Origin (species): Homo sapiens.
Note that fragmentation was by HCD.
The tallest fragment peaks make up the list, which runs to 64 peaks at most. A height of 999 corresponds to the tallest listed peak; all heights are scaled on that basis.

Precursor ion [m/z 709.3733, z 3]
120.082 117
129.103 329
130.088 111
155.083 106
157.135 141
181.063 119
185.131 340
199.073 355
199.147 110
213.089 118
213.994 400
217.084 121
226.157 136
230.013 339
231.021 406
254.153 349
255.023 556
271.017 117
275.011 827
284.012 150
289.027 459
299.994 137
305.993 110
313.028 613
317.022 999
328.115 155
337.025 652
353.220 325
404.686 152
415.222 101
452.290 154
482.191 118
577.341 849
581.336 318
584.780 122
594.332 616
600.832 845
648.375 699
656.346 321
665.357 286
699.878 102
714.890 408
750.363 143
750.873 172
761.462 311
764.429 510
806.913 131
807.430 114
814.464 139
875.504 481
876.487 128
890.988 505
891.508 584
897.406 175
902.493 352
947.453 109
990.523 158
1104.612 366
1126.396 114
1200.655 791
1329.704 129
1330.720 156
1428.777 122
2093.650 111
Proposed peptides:
#1 ESEPGVVVEPLSEDEKGVVK | high, 90%
Chemical formula: C92H152N22O35
Monoisotopic mass: 2125.0790 Da
Precursor error: +8.9 ppm
Explained intensity: 36%
Bonds covered: 7 of 19
Neutral mass: 2125.098 Da
Peak assignments:
120.082 117 n/a
129.103 329 y_1-H2O
130.088 111 y_1-NH3
155.083 106 n/a
157.135 141 n/a
181.063 119 n/a
185.131 340 n/a
199.073 355 b_2-H2O
199.147 110 n/a
213.089 118 n/a
213.994 400 n/a
217.084 121 b_2
226.157 136 n/a
230.013 339 n/a
231.021 406 n/a
254.153 349 int. PGV
255.023 556 n/a
271.017 117 n/a
275.011 827 n/a
284.012 150 n/a
289.027 459 n/a
299.994 137 n/a
305.993 110 n/a
313.028 613 n/a
317.022 999 n/a
328.115 155 b_3-H2O
337.025 652 n/a
353.220 325 int. PGVV
404.686 152 n/a
415.222 101 n/a
452.290 154 int. PGVVV
482.191 118 b_5-H2O
577.341 849 n/a
581.336 318 int. PGVVVE
584.780 122 n/a
594.332 616 y_17+++
600.832 845 y_11++
648.375 699 n/a
656.346 321 y_12-H2O++
665.357 286 y_12++
699.878 102 n/a
714.890 408 y_13++
750.363 143 n/a
750.873 172 n/a
761.462 311 n/a
764.429 510 y_14++
806.913 131 n/a
807.430 114 n/a
814.464 139 n/a
875.504 481 n/a
876.487 128 n/a
890.988 505 y_17++
891.508 584 n/a
897.406 175 n/a
902.493 352 n/a
947.453 109 n/a
990.523 158 y_9
1104.612 366 n/a
1126.396 114 n/a
1200.655 791 y_11
1329.704 129 y_12
1330.720 156 n/a
1428.777 122 y_13
2093.650 111 n/a